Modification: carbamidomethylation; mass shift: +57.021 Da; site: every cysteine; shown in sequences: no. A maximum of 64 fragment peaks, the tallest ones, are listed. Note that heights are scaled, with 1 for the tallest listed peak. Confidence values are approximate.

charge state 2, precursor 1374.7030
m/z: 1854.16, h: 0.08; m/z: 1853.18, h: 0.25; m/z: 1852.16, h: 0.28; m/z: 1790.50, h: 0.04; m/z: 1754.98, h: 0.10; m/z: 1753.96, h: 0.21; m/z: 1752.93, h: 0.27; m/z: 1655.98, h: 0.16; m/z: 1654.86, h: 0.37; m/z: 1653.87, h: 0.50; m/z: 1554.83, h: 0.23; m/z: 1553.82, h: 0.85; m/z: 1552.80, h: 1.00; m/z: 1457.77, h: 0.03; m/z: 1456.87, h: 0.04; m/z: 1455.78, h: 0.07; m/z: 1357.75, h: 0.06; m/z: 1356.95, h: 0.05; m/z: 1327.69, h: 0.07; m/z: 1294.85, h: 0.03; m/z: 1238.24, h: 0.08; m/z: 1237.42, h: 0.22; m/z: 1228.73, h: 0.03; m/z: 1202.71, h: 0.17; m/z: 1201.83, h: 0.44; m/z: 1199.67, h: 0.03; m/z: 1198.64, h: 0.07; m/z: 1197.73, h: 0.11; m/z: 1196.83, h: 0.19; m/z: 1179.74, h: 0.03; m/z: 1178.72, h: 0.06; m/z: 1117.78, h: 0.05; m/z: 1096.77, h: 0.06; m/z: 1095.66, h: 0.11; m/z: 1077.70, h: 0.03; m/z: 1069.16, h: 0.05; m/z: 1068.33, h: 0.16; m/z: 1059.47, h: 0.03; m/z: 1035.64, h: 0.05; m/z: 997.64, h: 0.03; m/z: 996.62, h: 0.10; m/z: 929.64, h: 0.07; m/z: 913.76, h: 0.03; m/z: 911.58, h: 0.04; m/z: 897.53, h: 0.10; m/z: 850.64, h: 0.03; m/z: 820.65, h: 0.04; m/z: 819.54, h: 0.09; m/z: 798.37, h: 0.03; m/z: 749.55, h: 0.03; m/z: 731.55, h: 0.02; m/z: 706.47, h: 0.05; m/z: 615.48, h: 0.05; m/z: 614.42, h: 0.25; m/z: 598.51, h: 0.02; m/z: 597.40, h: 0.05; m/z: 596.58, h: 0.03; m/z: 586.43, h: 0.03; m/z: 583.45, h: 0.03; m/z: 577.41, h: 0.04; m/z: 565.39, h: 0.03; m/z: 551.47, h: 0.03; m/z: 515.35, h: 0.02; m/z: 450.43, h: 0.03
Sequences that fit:
1) FQAPAVPSVVVTPGAEYTDIELTGMR, firm
Modified residues: none
Elemental formula: C123H194N30O39S
Calculated monoisotopic mass: 2747.3840 Da
Precursor mass error: +2.7 ppm
Share of listed intensity explained: 81%
Precursor neutral mass: 2747.391 Da
Residues the ladder does not order: F1-Q2, P4-A5, P7-S8, G14-A15, T18-D19, L22-R26
Fragment ions: 1552.80 [y_14]; 1553.82 [y_14 isotope]; 1653.87 [y_15]; 1201.83 [y_23^2]; 1654.86 [y_15 isotope]; 1852.16 [y_17]; 1752.93 [y_16]; 614.42 [b_6]; 1853.18 [y_17 isotope]; 1237.42 [y_24^2]; 1753.96 [y_16 isotope]; 1196.83 [b_12]; 1068.33 [y_20^2]; 1197.73 [b_12 isotope]; 1095.66 [b_11]; 897.53 [b_9]; 996.62 [b_10]; 819.54 [y_7]; 1198.64 [y_10]; 1455.78 [y_13]; 1327.69 [y_11]; 1178.72 [b_12-H2O]; 1096.77 [b_11 isotope]; 615.48 [b_6 isotope]; 706.47 [y_6]; 597.40 [b_6-NH3]; 1117.78 [y_21^2]; 1035.64 [y_9]; 1456.87 [y_13 isotope]; 577.41 [y_5]; 820.65 [y_7 isotope]; 1077.70 [b_11-H2O]; 1199.67 [y_10 isotope]; 586.43 [a_6]; 997.64 [b_10 isotope]; 798.37 [b_8]; 598.51 [b_6-NH3 isotope]; 515.35 [b_5]

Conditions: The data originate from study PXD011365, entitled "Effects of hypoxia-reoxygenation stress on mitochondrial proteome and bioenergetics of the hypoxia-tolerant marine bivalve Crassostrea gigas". organism=Magallana gigas. The study asks how hypoxia-reoxygenation stress changes mitochondrial function and the mitochondrial proteome and phosphoproteome of the hypoxia-tolerant Pacific oyster. Gill mitochondria from oysters exposed to normoxia (control), 24 h hypoxia, or hypoxia followed by 1 h reoxygenation were analysed. Total mitochondrial proteome (n=3 per condition) and phosphoprotein-enriched fractions (n=5 per condition) were measured. Conditions of this sample: material: gill mitochondria; extract: phosphoprotein-enriched mitochondrial proteins. Digestion was done with trypsin. MS2 resolution: low (0.5 m/z tolerance).